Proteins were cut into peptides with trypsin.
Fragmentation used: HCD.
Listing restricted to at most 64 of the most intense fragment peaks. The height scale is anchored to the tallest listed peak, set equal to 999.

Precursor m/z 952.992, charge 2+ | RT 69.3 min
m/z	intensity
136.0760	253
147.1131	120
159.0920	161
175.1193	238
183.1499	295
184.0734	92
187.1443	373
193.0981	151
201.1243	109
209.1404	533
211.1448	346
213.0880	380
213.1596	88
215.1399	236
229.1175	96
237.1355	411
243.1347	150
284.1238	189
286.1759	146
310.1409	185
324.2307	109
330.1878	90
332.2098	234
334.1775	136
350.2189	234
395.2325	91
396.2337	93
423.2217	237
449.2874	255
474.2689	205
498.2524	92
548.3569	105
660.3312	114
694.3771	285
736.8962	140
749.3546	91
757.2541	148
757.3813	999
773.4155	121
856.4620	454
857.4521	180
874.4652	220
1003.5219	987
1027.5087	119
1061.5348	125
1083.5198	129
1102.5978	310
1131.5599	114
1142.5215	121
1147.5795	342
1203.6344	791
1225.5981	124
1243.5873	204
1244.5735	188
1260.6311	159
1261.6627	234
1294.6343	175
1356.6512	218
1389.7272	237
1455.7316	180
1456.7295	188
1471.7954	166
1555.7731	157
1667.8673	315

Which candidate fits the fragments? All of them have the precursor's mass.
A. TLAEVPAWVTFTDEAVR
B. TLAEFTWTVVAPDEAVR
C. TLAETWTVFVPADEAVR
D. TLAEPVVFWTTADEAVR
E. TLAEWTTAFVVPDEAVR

C: TLAETWTVFVPADEAVR. Matched fragment ions of the b and y series: 5 for A, 6 for B, 11 for C, 6 for D and 6 for E.

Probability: 0.99
Fragment ions:
* 175.1193 = y1
* 474.2689 = y4
* 660.3312 = y6
* 757.3813 = y7
* 856.4620 = y8
* 1003.5219 = y9
* 1102.5978 = y10
* 1203.6344 = y11
* 1389.7272 = y12
* 215.1399 = b2
* 286.1759 = b3
* 498.2524 = b5-H2O
* 187.1443 = a2
* 284.1238 = int PAD
* 159.0920 = imm. W
Likely also present: HVLVVLTDMSSYAEALR, 2+, precursor 952.50. Ions: b2 237.1355, b3 350.2189, b4 449.2874, b5 548.3569, y10 1142.5215, y12 1356.6512, y15 1667.8673